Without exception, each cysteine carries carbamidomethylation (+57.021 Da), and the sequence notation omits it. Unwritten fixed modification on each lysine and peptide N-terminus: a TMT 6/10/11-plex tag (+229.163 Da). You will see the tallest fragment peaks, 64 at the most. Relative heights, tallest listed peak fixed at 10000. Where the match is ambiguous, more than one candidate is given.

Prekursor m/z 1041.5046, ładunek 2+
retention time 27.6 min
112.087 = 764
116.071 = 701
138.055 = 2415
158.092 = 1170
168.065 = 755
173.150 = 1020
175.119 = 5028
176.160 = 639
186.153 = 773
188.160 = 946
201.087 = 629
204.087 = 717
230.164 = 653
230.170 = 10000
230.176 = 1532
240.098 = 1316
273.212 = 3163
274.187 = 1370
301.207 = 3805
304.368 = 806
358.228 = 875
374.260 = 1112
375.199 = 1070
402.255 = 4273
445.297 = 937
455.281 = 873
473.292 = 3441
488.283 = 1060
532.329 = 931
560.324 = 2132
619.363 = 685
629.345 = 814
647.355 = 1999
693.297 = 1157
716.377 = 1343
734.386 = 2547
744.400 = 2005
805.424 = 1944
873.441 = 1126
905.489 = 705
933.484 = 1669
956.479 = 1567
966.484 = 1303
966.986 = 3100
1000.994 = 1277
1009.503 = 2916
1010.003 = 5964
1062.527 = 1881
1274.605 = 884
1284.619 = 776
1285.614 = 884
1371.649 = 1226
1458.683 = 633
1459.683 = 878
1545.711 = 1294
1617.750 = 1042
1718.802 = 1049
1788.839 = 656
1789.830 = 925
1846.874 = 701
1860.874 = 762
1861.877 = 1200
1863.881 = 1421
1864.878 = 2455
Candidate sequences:
#1 ATASSSAQEM[Oxidation]EQQLAER - 99%
Mods: oxidation on M10
Error: +2.3 ppm
Share of listed intensity explained: 70%
Backbone bonds with an ion: 14 of 16
Protein match: COP9 signalosome complex subunit 7b (COPS7B, Q9H9Q2)
Position in protein: 222-238
Protein's organism: Homo sapiens
What each peak is: 112.087 [R-NH3 immonium]; 158.092 [y1-NH3]; 175.119 [y1]; 201.087 [internal-AE]; 230.170 [cleaved tag]; 273.212 [a1]; 301.207 [b1]; 374.260 [a2]; 375.199 [y3]; 402.255 [b2]; 445.297 [a3]; 455.281 [b3-H2O]; 473.292 [b3]; 488.283 [y4]; 532.329 [a4]; 560.324 [b4]; 619.363 [a5]; 629.345 [b5-H2O]; 647.355 [b5]; 716.377 [b6-H2O]; 734.386 [b6]; 744.400 [y6]; 805.424 [b7]; 873.441 [y7]; 905.489 [a8]; 933.484 [b8]; 956.479 [y8-CH4SO]; 1009.503 [precursor-CH4SO++]; 1010.003 [precursor-CH4SO++ M+1]; 1062.527 [b9]; 1274.605 [b11-CH4SO]; 1284.619 [y11-CH4SO]; 1285.614 [y11-CH4SO M+1]; 1371.649 [y12-CH4SO]; 1458.683 [y13-CH4SO]; 1459.683 [y13-CH4SO M+1]; 1545.711 [y14-CH4SO]

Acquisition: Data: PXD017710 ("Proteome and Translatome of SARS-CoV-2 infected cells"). Species sampled: Homo sapiens. Protein digestion was performed with trypsin. MS/MS on Q Exactive HF, fragmentation by HCD.